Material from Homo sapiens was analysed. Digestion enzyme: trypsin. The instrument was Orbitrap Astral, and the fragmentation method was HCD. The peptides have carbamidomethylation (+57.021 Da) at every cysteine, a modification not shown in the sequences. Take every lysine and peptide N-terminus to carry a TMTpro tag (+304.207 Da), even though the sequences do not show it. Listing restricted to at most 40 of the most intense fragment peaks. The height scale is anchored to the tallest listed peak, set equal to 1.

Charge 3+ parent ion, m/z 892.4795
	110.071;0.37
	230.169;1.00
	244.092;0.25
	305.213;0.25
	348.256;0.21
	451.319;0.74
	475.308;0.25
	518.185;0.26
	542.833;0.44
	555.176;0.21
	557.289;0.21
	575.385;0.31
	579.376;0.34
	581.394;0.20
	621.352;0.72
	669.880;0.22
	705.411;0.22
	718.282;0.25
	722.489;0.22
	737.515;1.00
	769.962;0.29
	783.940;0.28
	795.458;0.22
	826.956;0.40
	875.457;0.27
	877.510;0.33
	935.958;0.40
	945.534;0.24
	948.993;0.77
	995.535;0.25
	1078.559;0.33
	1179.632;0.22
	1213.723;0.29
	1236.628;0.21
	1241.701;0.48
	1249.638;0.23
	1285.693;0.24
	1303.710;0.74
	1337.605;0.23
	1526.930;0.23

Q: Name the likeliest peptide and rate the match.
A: KPDYEPVENTDEAQK (prob. 0.99)

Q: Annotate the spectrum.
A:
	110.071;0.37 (?)
	230.169;1.00 (?)
	244.092;0.25 (?)
	305.213;0.25 (whole tag)
	348.256;0.21 (?)
	451.319;0.74 (y1)
	475.308;0.25 (b3 2+)
	518.185;0.26 (?)
	542.833;0.44 (?)
	555.176;0.21 (?)
	557.289;0.21 (?)
	575.385;0.31 (?)
	579.376;0.34 (y2)
	581.394;0.20 (?)
	621.352;0.72 (b5 2+)
	669.880;0.22 (b6 2+)
	705.411;0.22 (?)
	718.282;0.25 (?)
	722.489;0.22 (?)
	737.515;1.00 (b1)
	769.962;0.29 (?)
	783.940;0.28 (b8 2+)
	795.458;0.22 (?)
	826.956;0.40 (?)
	875.457;0.27 (?)
	877.510;0.33 (?)
	935.958;0.40 (?)
	945.534;0.24 (?)
	948.993;0.77 (b11 2+)
	995.535;0.25 (y6)
	1078.559;0.33 (?)
	1179.632;0.22 (?)
	1213.723;0.29 (?)
	1236.628;0.21 (?)
	1241.701;0.48 (b5)
	1249.638;0.23 (?)
	1285.693;0.24 (?)
	1303.710;0.74 (?)
	1337.605;0.23 (?)
	1526.930;0.23 (?)

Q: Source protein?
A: ADP-ribosylation factor GTPase-activating protein 3 (ARFGAP3, Q9NP61), residues 405 to 419.

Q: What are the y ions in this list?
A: y1, y2 and y6.

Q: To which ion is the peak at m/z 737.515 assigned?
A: m/z 737.515 is due to b1, that is, the first residue (K), charge 1+.